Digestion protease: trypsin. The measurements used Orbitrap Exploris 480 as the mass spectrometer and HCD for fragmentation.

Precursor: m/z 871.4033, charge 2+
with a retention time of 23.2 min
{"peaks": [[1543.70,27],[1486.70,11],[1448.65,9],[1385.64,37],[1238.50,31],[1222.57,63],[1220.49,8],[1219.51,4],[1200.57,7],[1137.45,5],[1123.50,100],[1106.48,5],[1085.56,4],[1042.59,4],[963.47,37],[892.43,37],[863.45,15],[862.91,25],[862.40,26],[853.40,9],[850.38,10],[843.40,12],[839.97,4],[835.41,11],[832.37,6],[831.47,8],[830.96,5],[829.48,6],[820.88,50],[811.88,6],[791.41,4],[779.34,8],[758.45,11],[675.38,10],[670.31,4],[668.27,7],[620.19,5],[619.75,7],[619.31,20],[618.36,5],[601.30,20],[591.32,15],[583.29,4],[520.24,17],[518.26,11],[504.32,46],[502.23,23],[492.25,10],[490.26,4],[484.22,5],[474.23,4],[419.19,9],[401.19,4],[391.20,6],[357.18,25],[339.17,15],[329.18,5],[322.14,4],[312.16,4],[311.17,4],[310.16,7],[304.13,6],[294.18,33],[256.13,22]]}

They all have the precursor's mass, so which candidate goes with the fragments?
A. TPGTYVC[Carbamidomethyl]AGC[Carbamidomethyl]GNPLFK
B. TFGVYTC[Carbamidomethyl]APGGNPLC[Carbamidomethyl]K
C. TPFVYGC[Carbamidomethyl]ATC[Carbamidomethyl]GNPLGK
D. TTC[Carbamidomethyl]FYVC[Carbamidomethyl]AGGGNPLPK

A fits best. In terms of matched b and y ions, the counts are 20 for A, 1 for B, 2 for C and 1 for D.

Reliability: near certain, 99%
Peaks accounted for:
- 256.13: b3
- 294.18: y2
- 304.13: GTY-H2O internal
- 322.14: GTY internal
- 329.18: a4
- 339.17: b4-H2O
- 357.18: b4
- 419.19: PGTY internal
- 492.25: a5
- 502.23: b5-H2O
- 504.32: y4
- 518.26: PGTYV internal
- 520.24: b5
- 591.32: a6
- 601.30: b6-H2O
- 618.36: y5
- 619.31: b6
- 675.38: y6
- 779.34: b7
- 811.88: y15-H2O 2+
- 820.88: y15 2+
- 832.37: b8-H2O
- 835.41: y7
- 850.38: b8
- 862.40: precursor-H2O 2+
- 892.43: y8
- 963.47: y9
- 1106.48: y10-NH3
- 1123.50: y10
- 1220.49: b12-H2O
- 1222.57: y11
- 1238.50: b12
- 1385.64: y12
- 1486.70: y13
- 1543.70: y14